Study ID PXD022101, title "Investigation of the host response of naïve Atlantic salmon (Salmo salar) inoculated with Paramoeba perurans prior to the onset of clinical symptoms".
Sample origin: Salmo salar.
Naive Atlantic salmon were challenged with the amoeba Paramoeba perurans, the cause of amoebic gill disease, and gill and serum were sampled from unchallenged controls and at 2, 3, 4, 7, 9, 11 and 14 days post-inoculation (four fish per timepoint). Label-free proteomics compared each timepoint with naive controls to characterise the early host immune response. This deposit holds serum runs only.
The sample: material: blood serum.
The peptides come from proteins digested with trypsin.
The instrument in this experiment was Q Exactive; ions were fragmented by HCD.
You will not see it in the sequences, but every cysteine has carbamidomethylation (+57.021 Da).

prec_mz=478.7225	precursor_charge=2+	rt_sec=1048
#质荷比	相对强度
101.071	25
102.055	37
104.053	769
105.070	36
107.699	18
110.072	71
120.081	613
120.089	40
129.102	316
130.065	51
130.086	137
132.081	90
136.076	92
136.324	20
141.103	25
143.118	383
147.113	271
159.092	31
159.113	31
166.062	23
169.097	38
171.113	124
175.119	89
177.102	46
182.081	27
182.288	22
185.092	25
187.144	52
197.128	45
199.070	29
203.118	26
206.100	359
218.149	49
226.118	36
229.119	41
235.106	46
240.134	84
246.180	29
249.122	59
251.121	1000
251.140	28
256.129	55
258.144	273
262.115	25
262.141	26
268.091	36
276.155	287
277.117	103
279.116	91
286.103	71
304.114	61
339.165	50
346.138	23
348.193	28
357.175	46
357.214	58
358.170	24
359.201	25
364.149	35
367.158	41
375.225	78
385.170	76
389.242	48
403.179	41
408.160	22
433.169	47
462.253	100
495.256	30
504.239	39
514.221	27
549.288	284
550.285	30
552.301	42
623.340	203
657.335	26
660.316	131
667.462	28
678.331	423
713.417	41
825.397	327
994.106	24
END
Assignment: MFQ(deam)SSVEK
Match probability: 99%
Modified residues: deamidation on Q3
Chemical formula: C41H65N9O15S
Theoretical neutral mass: 955.4321 Da
Error: -1.7 ppm
Share of listed intensity explained: 65%
Bonds covered: 7 of 7
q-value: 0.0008
Neutral mass: 955.430 Da
Residues the ladder does not order: none
Assignments: immonium E = 102.06, immonium M = 104.05, immonium F = 120.08, y1-H2O = 129.10, y1-NH3 = 130.09, y1 = 147.11, internal VE = 229.12, internal FQ(deam)-CO = 249.12, a2 = 251.12, y2-H2O = 258.14, y2 = 276.16, internal FQ(deam) = 277.12, b2 = 279.12, internal Q(deam)SS-H2O = 286.10, internal Q(deam)SS = 304.11, internal FQ(deam)S-H2O = 346.14, y3-H2O = 357.21, internal FQ(deam)S = 364.15, y3 = 375.23, internal Q(deam)SSV = 403.18, b3 = 408.16, y4 = 462.25, y5 = 549.29, y6-H2O = 660.32, y6 = 678.33, y7 = 825.40